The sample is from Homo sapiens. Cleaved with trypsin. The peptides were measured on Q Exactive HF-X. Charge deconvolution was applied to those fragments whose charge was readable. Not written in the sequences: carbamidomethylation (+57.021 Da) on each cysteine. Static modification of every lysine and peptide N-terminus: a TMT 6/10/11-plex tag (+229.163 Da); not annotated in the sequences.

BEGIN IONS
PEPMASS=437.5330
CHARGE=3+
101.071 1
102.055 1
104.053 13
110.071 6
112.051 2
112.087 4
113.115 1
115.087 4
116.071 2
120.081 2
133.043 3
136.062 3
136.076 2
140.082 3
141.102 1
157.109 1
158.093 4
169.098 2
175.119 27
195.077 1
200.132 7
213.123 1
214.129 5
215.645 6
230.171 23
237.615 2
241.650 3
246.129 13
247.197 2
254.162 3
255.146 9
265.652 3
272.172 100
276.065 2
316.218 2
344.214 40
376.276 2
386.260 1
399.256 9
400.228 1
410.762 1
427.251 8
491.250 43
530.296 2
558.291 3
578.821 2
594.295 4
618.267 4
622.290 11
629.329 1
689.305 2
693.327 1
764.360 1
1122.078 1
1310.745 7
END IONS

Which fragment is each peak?
104.05 imm. M; 112.09 imm. R-NH3; 133.04 imm. C(cam); 157.11 y1-H2O; 158.09 y1-NH3; 175.12 y1; 230.17 whole tag; 254.16 y2-H2O; 255.15 y2-NH3; 272.17 y2; 276.07 internal-CD; 316.22 a1; 344.21 b1; 427.25 b2-CH4SO; 491.25 b2; 558.29 b3-CH4SO; 594.30 a3; 618.27 y5; 622.29 b3; 629.33 b4-CH4SO; 689.31 y6; 693.33 b4; 764.36 b5

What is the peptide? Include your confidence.
NM(+15.99)MAACDPR
Assignment confidence: high

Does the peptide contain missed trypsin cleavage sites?
No site was missed.

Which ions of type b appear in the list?
b1, b2, b3, b4 and b5.

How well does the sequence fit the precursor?
The deviation from the calculated m/z of 437.5333 is -0.6 ppm.

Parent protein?
Tubulin beta-3 chain (TUBB3, Q13509), residues 298 to 306 (not unique: other genes encoding it, 8).